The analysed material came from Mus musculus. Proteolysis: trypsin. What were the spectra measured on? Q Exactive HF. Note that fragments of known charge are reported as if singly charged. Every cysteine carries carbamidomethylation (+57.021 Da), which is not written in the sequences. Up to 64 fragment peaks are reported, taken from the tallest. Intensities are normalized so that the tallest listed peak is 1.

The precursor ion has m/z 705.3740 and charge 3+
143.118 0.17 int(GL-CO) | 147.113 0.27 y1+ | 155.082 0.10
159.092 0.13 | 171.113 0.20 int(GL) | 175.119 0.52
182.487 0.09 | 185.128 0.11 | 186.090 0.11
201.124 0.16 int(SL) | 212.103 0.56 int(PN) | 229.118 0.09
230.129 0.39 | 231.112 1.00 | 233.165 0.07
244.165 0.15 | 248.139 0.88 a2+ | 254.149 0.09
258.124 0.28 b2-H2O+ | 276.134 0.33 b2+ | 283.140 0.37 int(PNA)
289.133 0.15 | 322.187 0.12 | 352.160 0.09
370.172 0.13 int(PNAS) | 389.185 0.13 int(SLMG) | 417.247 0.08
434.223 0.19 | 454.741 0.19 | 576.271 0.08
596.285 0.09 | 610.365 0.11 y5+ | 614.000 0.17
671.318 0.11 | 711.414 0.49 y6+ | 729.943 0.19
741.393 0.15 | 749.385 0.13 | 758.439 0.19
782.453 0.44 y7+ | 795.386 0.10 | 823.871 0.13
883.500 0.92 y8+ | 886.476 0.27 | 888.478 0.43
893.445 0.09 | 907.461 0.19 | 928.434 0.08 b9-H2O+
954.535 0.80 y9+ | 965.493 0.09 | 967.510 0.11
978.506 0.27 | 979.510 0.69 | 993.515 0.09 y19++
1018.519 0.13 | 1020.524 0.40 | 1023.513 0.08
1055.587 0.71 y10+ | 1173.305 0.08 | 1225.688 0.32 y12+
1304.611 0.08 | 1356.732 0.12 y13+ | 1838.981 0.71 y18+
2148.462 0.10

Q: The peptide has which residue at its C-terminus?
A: K, lysine.

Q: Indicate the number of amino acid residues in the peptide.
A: Residue count: 20.

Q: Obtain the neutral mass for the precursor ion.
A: 2113.100 Da, found by subtracting 1.00728 from the m/z and multiplying the difference by 3.

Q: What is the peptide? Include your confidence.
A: QFPNASLMGLTATATNHVLK
Posterior probability: 99%
Alternatives: nothing close